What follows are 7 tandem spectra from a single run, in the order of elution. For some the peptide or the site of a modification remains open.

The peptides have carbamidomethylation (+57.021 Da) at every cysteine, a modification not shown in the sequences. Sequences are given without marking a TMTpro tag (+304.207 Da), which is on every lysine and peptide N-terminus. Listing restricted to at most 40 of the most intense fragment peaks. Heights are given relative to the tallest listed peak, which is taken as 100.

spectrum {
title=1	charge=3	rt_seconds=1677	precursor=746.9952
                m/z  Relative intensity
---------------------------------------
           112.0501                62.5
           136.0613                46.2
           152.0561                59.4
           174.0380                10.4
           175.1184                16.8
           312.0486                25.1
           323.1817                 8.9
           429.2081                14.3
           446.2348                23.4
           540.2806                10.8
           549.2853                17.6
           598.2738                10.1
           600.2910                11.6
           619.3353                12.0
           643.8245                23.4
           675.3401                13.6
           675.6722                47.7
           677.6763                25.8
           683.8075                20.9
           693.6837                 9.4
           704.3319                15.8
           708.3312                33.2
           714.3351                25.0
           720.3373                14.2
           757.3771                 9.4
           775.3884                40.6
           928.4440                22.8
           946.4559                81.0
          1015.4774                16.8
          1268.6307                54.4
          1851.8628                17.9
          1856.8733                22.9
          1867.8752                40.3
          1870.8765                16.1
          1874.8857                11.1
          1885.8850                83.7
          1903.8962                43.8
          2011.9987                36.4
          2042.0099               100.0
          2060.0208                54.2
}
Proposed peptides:
  AENSS[+79.9663]PRS[+79.9663]PSSQTPSSR, probability 85%
What each peak is: 175.1184 [y1]; 429.2081 [y4-NH3]; 446.2348 [y4]; 598.2738 [b8-H3PO4^2+]; 619.3353 [b3]; 675.3401 [y6]; 683.8075 [y12^2+]; 714.3351 [prec-H3PO4^3+]; 775.3884 [b5-H3PO4]; 928.4440 [y9-H2O]; 946.4559 [y9]; 1015.4774 [y10-H3PO4]; 1268.6307 [y12-H3PO4]

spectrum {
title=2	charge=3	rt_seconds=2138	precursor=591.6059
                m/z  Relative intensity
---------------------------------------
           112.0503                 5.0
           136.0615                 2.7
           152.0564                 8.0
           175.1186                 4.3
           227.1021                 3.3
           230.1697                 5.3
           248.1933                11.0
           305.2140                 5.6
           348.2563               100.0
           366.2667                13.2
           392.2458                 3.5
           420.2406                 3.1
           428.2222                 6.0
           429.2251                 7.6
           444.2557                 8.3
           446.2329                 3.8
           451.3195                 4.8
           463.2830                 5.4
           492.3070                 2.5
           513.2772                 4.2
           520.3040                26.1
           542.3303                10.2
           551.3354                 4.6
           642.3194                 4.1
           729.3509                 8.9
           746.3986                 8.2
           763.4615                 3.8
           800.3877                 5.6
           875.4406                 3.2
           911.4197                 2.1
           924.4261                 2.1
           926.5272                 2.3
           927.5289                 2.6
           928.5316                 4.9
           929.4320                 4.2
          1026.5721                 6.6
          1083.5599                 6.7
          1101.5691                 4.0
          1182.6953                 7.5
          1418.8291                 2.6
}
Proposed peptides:
  SAGPEEASES[+79.9663]PTAR, probability 98%
What each peak is: 175.1186 [y1]; 305.2140 [cleaved tag]; 392.2458 [b1]; 444.2557 [y4]; 463.2830 [b2]; 492.3070 [a3]; 513.2772 [y5-H3PO4]; 520.3040 [b3]; 642.3194 [y6-H3PO4]; 729.3509 [y7-H3PO4]; 746.3986 [b5]; 800.3877 [y8-H3PO4]; 875.4406 [b6]; 929.4320 [y9-H3PO4]

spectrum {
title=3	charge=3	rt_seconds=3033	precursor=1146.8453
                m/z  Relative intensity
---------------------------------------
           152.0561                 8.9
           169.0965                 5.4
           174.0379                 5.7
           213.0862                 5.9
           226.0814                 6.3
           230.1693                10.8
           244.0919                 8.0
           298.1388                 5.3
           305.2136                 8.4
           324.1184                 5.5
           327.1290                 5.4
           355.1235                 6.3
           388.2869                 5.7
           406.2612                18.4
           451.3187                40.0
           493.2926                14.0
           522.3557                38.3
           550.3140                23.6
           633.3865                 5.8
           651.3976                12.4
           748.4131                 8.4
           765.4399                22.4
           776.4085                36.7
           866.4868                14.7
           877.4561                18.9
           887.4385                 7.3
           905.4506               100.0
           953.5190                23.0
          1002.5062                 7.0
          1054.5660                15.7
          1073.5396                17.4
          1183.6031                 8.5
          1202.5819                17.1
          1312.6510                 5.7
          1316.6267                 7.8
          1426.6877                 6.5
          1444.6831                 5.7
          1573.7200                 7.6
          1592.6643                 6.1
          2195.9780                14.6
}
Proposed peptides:
  TSGPEEPAENQEET[+79.9663]ENEETSTNEAK, probability 99%
What each peak is: 169.0965 [int. PA]; 226.0814 [int. EN-H2O]; 244.0919 [int. EN]; 298.1388 [int. EPA]; 305.2136 [cleaved tag]; 406.2612 [b1]; 451.3187 [y1]; 493.2926 [b2]; 522.3557 [y2]; 550.3140 [b3]; 633.3865 [y3-H2O]; 651.3976 [y3]; 748.4131 [y4-NH3]; 765.4399 [y4]; 776.4085 [b5]; 866.4868 [y5]; 877.4561 [a6]; 887.4385 [b6-H2O]; 905.4506 [b6]; 953.5190 [y6]; 1002.5062 [b7]; 1054.5660 [y7]; 1073.5396 [b8]; 1183.6031 [y8]; 1202.5819 [b9]; 1312.6510 [y9]; 1316.6267 [b10]; 1426.6877 [y10]; 1444.6831 [b11]; 1573.7200 [b12]

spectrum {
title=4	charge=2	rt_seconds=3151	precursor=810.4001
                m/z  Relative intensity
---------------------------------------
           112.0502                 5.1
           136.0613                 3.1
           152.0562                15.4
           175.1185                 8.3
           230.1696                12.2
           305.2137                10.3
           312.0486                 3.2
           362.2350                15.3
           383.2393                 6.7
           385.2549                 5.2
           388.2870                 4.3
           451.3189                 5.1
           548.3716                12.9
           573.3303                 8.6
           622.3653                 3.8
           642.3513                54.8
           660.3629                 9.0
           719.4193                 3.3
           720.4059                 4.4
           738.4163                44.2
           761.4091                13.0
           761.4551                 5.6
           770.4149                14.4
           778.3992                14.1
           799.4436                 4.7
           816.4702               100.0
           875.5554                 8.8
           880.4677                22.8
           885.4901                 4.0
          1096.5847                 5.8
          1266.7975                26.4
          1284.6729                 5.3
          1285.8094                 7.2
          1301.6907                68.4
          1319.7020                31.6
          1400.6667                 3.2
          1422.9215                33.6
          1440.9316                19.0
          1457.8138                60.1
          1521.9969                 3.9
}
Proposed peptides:
  GPNS[+79.9663]PPPGM[+15.9949]PLR, probability 90%
What each peak is: 175.1185 [y1]; 305.2137 [cleaved tag]; 362.2350 [b1]; 385.2549 [y3]; 573.3303 [b3]; 622.3653 [y6-CH4SO]; 642.3513 [b4-H3PO4]; 719.4193 [y7-CH4SO]; 761.4091 [prec-H3PO4^2+]; 778.3992 [prec-CH4SO^2+]; 816.4702 [y8-CH4SO]; 880.4677 [y8]

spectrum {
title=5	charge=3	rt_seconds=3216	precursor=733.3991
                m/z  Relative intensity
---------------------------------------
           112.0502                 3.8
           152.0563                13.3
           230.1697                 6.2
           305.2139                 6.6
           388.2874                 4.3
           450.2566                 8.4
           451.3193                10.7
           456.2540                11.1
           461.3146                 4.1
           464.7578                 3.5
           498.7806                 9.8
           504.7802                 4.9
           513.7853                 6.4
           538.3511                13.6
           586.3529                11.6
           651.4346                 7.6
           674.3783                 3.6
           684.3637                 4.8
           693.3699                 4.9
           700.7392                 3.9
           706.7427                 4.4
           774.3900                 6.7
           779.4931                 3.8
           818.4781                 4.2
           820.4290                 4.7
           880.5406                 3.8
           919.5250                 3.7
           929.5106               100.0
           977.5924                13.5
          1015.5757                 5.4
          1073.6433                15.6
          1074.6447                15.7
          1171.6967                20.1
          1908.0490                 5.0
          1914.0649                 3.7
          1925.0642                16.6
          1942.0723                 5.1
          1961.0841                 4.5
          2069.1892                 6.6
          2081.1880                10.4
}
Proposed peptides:
  RPSNST[+79.9663]PPPTQLSK, probability 60%
  RPSNS[+79.9663]TPPPTQLSK, probability 25%
  RPS[+79.9663]NSTPPPTQLSK, probability 10%
Positional isomers that this scan does not fully resolve.
What each peak is, assuming the first: 305.2139 [cleaved tag]; 451.3193 [y1]; 461.3146 [b1]; 513.7853 [b7-H3PO4^2+]; 538.3511 [y2]; 586.3529 [y8^2+]; 651.4346 [y3]; 700.7392 [prec-H3PO4^3+]; 779.4931 [y4]; 880.5406 [y5]; 929.5106 [b6-H3PO4]; 977.5924 [y6]; 1074.6447 [y7]; 1171.6967 [y8]

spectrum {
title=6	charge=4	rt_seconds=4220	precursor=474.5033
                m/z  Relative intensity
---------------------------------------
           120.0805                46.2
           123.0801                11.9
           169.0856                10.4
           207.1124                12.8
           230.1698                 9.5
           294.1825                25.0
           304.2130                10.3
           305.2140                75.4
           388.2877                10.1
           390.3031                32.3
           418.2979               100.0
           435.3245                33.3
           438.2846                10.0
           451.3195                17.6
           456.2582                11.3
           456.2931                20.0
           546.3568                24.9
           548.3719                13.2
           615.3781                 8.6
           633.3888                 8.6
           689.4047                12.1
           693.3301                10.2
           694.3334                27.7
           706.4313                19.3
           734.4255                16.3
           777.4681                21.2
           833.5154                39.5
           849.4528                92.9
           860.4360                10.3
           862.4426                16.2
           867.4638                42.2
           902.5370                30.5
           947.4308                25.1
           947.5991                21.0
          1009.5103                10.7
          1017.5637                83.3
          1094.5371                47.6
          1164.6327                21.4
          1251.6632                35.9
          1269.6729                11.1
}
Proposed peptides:
  LQSFDS[+79.9663]PERK, probability 99%
What each peak is: 120.0805 [F immonium]; 304.2130 [y2^2+]; 305.2140 [cleaved tag]; 390.3031 [a1]; 418.2979 [b1]; 451.3195 [y1]; 546.3568 [b2]; 615.3781 [b3-H2O]; 633.3888 [b3]; 833.5154 [y4]; 902.5370 [y5-H3PO4]; 1017.5637 [y6-H3PO4]; 1164.6327 [y7-H3PO4]; 1251.6632 [y8-H3PO4]

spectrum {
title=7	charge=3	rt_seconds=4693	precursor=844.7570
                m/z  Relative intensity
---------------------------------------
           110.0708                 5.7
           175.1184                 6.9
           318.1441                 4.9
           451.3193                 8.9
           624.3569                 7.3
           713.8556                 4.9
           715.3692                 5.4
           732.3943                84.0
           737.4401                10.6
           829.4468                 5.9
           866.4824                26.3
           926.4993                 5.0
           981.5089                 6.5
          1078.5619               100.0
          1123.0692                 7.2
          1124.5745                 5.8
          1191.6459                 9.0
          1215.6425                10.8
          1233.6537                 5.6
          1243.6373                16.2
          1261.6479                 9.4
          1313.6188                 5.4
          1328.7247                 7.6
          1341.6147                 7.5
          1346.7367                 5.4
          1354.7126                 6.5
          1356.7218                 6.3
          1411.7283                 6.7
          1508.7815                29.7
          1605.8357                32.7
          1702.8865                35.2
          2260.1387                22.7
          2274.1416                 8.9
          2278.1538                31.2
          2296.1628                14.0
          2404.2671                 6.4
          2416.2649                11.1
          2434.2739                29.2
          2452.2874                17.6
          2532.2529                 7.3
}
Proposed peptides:
  DRSS[+79.9663]PPPGYIPDELHQIAR, probability 90%
  DRS[+79.9663]SPPPGYIPDELHQIAR, probability 5%
Positional isomers that this scan does not fully resolve.
What each peak is, assuming the first: 110.0708 [H immonium]; 175.1184 [y1]; 318.1441 [int. PGY]; 624.3569 [y5]; 732.3943 [b4-H3PO4]; 737.4401 [y6]; 829.4468 [b5-H3PO4]; 866.4824 [y7]; 926.4993 [b6-H3PO4]; 981.5089 [y8]; 1078.5619 [y9]; 1191.6459 [y10]; 1243.6373 [b9-H3PO4]; 1313.6188 [a9]; 1341.6147 [b9]; 1354.7126 [y11]; 1356.7218 [b10-H3PO4]; 1411.7283 [y12]; 1508.7815 [y13]; 1605.8357 [y14]; 1702.8865 [y15]; 2532.2529 [prec]

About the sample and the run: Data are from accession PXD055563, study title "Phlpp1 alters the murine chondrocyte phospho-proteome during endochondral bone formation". Sampled organism(s): Mus musculus. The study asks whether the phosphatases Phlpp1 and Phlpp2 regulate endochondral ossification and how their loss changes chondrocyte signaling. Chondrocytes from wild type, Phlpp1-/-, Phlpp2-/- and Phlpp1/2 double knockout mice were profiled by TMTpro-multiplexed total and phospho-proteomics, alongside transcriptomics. Sample details: material: chondrocytes; extract: phosphopeptide enriched (Fe-NTA); fraction: 01. Proteolysis: trypsin. MS used: Orbitrap Fusion Lumos.